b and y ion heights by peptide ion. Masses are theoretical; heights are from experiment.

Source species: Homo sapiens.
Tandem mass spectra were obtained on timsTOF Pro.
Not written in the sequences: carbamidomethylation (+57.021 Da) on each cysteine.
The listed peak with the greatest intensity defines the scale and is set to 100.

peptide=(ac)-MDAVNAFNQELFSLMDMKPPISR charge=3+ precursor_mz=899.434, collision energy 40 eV
289.085, 33 [b2]; 360.122, 100 [b3]; 375.235, 23 [y3]; 459.191, 58 [b4]; 472.288, 26 [y4]; 569.341, 69 [y5]; 573.234, 25 [b5]; 644.271, 35 [b6];
711.368, 18 [y12^2]; 767.910, 23 [y13^2]; 791.339, 3 [b7]; 828.476, 14 [y7]; 832.431, 25 [y14^2]; 896.460, 17 [y15^2]; 943.503, 8 [y8]; 953.482, 57 [y16^2];
1027.016, 22 [y17^2]; 1062.534, 38 [y18^2]; 1074.543, 10 [y9]; 1119.556, 50 [y19^2]; 1169.090, 26 [y20^2]; 1262.122, 16 [y22^2]; 1274.660, 20 [y11]

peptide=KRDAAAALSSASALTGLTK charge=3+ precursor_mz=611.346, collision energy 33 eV
307.174, 84 [b6^2]; 342.693, 62 [b7^2]; 361.245, 28 [y3]; 399.235, 64 [b8^2]; 400.230, 38 [b3]; 418.266, 50 [y4]; 471.267, 93 [b4]; 519.314, 46 [y5];
542.305, 47 [b5]; 613.342, 23 [b6]; 632.398, 52 [y6]; 684.379, 100 [b7]; 703.435, 59 [y7]; 790.467, 7 [y8]; 797.463, 49 [b8]; 843.463, 6 [b18^2];
861.504, 46 [y9]; 884.495, 32 [b9]; 948.536, 14 [y10]; 1035.568, 30 [y11]; 1148.652, 37 [y12]

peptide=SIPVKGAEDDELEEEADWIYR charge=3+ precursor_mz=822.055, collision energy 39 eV
338.182, 70 [y2]; 451.266, 62 [y3]; 525.340, 39 [b5]; 637.346, 48 [y4]; 692.336, 64 [b13^2]; 752.373, 60 [y5]; 823.410, 28 [y6]; 952.452, 80 [y7];
1081.495, 100 [y8]; 1132.521, 42 [y19^2]; 1141.537, 36 [b11]; 1210.537, 32 [y9]; 1254.621, 48 [b12]; 1383.664, 40 [b13]

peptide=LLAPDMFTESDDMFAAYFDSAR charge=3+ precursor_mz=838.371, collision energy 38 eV
298.213, 47 [b3]; 333.188, 26 [y3]; 379.677, 50 [y6^2]; 395.265, 20 [b4]; 415.196, 11 [y7^2]; 448.215, 28 [y4]; 595.283, 74 [y5]; 641.333, 32 [b6];
647.282, 10 [y11^2]; 758.347, 70 [y6]; 788.401, 67 [b7]; 829.384, 81 [y7]; 889.449, 29 [b8]; 900.421, 100 [y8]; 1018.491, 44 [b9]; 1047.489, 30 [y9];
1105.523, 19 [b10]; 1143.970, 35 [y20^2]; 1335.577, 32 [b12]; 1466.618, 31 [b13]; 1495.616, 4 [y13]

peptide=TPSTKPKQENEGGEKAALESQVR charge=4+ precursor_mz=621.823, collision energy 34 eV
489.278, 66 [y4]; 501.291, 100 [y9^2]; 515.282, 69 [b5]; 594.323, 14 [y11^2]; 618.321, 86 [y5]; 622.833, 66 [y12^2]; 731.405, 77 [y6]; 802.442, 31 [y7];
808.897, 85 [y15^2]; 873.479, 33 [y8]; 877.439, 74 [b17^2]; 985.500, 97 [y18^2]; 1001.574, 27 [y9]

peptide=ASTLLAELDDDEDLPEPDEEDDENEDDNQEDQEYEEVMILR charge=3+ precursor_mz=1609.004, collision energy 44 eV
288.203, 78 [y2]; 401.287, 63 [y3]; 486.292, 54 [b5]; 526.776, 7 [y8^2]; 532.328, 54 [y4]; 557.329, 7 [b6]; 631.396, 45 [y5]; 760.439, 15 [y6];
799.456, 92 [b8]; 889.481, 58 [y7]; 1029.510, 48 [b10]; 1052.544, 37 [y8]; 1134.982, 47 [y18^2]; 1273.579, 71 [b12]; 1424.673, 7 [y11]; 1501.086, 49 [y24^2];
1501.690, 9 [b14]; 1549.612, 100 [y25^2]; 1662.660, 50 [y27^2]